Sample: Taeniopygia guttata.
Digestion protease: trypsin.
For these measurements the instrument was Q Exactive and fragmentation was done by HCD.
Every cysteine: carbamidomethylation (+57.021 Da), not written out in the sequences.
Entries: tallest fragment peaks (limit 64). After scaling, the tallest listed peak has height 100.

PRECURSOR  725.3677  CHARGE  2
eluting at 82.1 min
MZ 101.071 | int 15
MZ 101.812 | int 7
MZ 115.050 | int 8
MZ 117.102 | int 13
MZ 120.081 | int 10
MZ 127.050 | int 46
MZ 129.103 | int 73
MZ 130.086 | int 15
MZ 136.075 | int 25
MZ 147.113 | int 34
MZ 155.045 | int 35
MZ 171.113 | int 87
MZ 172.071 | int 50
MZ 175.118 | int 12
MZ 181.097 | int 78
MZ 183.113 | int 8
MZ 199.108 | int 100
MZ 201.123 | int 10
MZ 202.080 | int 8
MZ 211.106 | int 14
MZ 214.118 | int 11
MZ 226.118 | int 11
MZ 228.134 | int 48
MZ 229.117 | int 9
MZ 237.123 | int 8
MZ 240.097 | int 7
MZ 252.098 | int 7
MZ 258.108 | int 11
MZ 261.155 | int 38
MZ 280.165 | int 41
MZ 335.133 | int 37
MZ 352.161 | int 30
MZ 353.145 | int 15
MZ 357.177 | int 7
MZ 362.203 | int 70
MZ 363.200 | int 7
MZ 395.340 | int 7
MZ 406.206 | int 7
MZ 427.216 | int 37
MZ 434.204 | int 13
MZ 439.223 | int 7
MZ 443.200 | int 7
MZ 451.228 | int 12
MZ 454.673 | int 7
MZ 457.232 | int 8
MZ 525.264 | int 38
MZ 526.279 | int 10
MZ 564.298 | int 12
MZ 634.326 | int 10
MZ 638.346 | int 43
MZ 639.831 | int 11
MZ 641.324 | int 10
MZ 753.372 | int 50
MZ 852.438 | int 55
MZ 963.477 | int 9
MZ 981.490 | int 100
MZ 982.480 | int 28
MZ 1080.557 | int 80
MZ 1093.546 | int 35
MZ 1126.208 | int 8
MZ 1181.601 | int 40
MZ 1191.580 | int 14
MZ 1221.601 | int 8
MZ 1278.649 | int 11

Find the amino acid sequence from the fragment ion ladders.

With m/z 725.3677 and charge 2+, the precursor has a neutral mass of 1448.721 Da.

y fragments, read from the C-terminus, starting with one water and one proton (19.018):
y1 147.113: +128.095 = K
y2 261.155: +114.042 = N
y3 362.203: +101.048 = T
y4 525.264: +163.061 = Y
y5 638.346: +113.082 = L/I
y6 753.372: +115.026 = D
y7 852.438: +99.066 = V
y8 981.490: +129.052 = E
y9 1080.557: +99.067 = V
y10 1181.601: +101.044 = T
y11 1278.649: +97.048 = P
How far from the last y ion to MH+? 171.08 = a gap that could be G + N

Result: <171.08>PTVEVDLYTNK, incomplete where a mass is shown. Any L could be I.

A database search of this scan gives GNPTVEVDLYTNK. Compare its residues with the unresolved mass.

The gap of 171.08 is GN, calculated 171.064.
Peptide mass: 1448.715 Da (calculated).

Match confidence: almost certain, 99%
Peak assignments:
129.103 y1-18
130.086 y1-17
136.075 Y immonium
147.113 y1
155.045 b2-17
171.113 internal PT-28
172.071 b2
181.097 internal PT-18
183.113 internal TV-18
199.108 internal PT
201.123 internal TV
211.106 internal VE-18
229.117 internal VE
252.098 b3-17
261.155 y2
352.161 b4-18
353.145 b4-17
362.203 y3
427.216 internal PTVE
451.228 b5-18
525.264 y4
638.346 y5
639.831 y11(2+)
753.372 y6
852.438 y7
963.477 y8-18
981.490 y8
1080.557 y9
1181.601 y10
1278.649 y11